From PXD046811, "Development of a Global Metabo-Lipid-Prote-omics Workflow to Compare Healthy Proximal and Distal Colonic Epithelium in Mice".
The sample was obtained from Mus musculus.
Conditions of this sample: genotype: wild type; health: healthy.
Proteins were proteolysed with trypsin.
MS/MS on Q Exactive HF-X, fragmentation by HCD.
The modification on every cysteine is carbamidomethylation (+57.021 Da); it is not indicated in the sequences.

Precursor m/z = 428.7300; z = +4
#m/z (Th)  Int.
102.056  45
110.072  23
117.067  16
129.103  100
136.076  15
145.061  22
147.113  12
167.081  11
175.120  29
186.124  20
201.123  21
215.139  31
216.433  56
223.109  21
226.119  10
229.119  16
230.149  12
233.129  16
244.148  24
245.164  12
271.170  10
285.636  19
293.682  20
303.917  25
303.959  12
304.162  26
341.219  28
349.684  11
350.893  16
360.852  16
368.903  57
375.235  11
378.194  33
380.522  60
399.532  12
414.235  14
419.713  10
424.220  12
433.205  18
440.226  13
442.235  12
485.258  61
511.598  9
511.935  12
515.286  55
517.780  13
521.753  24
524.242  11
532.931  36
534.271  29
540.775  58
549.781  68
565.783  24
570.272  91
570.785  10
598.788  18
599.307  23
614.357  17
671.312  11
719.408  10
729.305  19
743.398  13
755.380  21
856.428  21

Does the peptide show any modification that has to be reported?
The answer is no.

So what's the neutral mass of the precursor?
1710.891 Da, i.e. (m/z − 1.00728) × 4.

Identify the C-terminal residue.
Arginine, i.e. R.

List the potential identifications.
- TKEGVVEITGKHEER (very high, 99%)

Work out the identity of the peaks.
102.056 → imm E
110.072 → imm H
175.120 → y1
230.149 → b2
285.636 → y4^2
304.162 → y2
349.684 → y5^2
378.194 → y6^2
414.235 → internal KEGV
419.713 → y7-18^2
424.220 → precursor-18^4
433.205 → y3
485.258 → y8^2
515.286 → b5
540.775 → y9-18^2
549.781 → y9^2
570.272 → y4
599.307 → y10^2
614.357 → b6
743.398 → b7
755.380 → y6
856.428 → y7